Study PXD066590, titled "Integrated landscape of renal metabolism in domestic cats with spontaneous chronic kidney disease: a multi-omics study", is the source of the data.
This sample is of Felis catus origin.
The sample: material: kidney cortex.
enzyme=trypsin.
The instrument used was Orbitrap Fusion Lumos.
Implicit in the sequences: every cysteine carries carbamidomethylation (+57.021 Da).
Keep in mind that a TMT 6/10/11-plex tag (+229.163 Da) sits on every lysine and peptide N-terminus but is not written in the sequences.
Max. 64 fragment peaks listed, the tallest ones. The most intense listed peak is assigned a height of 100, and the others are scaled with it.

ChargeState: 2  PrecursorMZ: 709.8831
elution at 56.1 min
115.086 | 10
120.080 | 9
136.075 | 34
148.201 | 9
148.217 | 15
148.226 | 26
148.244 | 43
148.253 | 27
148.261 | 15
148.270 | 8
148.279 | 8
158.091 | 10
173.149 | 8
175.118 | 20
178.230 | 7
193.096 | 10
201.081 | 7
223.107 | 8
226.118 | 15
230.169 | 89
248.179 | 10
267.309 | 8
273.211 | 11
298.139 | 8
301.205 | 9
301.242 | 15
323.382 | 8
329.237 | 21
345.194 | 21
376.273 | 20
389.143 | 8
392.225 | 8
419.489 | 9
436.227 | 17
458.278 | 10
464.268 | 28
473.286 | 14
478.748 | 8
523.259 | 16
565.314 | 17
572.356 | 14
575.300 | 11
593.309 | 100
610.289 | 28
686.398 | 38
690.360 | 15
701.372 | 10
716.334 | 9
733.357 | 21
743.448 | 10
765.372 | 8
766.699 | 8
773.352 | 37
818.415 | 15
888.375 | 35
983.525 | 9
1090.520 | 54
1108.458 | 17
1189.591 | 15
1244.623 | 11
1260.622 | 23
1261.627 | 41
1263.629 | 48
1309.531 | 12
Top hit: VGSVNPAENFR (0.99)
Precursor mass error: -0.0 ppm
Matched intensity: 29%
Organism: Felis catus
Annotated peaks: 175.118: y1 +R | 436.227: y3 +NF | 733.357: y6 +PAE | 1090.520: y10 | 329.237: b1 +V | 473.286: b3 +GS | 572.356: b4 +V | 686.398: b5 +N | 983.525: b8 +PAE | 158.091: y1-NH3 | 716.334: y6-NH3 | 301.242: a1 | 701.372: precursor-NH3++ | 298.139: int. PAE | 120.080: imm F | 230.169: intact tag